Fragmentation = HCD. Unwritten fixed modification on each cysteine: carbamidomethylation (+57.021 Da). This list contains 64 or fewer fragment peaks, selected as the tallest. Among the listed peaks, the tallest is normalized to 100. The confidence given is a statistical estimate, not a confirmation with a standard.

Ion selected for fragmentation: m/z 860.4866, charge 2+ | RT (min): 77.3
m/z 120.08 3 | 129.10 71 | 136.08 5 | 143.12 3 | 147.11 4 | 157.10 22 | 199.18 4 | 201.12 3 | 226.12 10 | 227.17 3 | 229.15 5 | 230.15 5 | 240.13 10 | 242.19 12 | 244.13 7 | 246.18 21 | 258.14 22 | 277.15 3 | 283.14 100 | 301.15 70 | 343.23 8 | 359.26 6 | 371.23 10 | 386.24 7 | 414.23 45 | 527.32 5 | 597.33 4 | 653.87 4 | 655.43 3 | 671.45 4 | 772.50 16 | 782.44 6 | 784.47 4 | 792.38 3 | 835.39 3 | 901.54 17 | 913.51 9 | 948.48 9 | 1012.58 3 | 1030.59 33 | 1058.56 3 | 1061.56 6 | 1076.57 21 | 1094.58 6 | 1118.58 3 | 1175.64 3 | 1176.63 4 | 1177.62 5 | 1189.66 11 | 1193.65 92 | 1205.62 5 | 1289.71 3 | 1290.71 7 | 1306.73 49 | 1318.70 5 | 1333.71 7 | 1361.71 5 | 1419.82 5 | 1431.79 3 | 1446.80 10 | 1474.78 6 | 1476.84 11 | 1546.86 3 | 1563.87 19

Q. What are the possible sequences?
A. (carb)-ISGLIYEETRGVLKV, secure, 99%

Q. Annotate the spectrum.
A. {"129.10": "a1", "136.08": "immonium Y", "157.10": "b1", "199.18": "internal-LI-CO", "226.12": "b2-H2O", "227.17": "internal-LI", "229.15": "y2-NH3", "240.13": "internal-SGL-H2O", "242.19": "internal-LK", "244.13": "b2", "246.18": "y2", "258.14": "internal-SGL", "277.15": "internal-IY", "283.14": "b3-H2O", "301.15": "b3", "359.26": "y3", "371.23": "internal-SGLI", "386.24": "a4", "414.23": "b4", "527.32": "b5", "597.33": "y10²⁺", "653.87": "y11²⁺", "671.45": "y6", "772.50": "y7", "782.44": "y14²⁺", "901.54": "y8", "1012.58": "y9-H2O", "1030.59": "y9", "1175.64": "y10-H2O", "1176.63": "y10-NH3", "1177.62": "a10", "1193.65": "y10", "1205.62": "b10", "1289.71": "y11-NH3", "1306.73": "y11", "1333.71": "a12", "1361.71": "b12", "1419.82": "y12", "1446.80": "a13", "1474.78": "b13", "1476.84": "y13", "1563.87": "y14"}